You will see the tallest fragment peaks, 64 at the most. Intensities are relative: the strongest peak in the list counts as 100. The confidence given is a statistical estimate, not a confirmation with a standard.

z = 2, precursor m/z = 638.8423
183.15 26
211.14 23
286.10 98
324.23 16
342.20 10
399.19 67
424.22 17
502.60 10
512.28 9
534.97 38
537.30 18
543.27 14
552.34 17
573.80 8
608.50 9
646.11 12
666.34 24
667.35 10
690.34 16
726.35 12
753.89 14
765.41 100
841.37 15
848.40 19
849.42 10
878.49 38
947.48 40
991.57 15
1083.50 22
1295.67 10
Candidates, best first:
1. [Formyl]-EQLIVELYNK, 90%
Modifications: formylation on the N-terminus | Theoretical neutral mass: 1275.6711 Da | Precursor mass error: -0.8 ppm | Explained intensity: 54% | Backbone bonds with an ion: 6 of 9 | Protein: Small ribosomal subunit protein uS4 (rpsD, A5FN16) | Residues: 192-201 | Measured neutral mass: 1275.670 Da
Assigned peaks: 286.10 (b2), 342.20 (internal-IVE), 399.19 (b3), 424.22 (y3), 512.28 (b4), 537.30 (y4), 666.34 (y5), 765.41 (y6), 878.49 (y7), 991.57 (y8)

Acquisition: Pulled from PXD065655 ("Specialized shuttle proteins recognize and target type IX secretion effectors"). The biological material was derived from Flavobacterium johnsoniae. The protein sample was treated with trypsin for digestion. What were the spectra measured on? Q Exactive Plus. Fragments with a clear isotope pattern were recalculated as singly charged ions.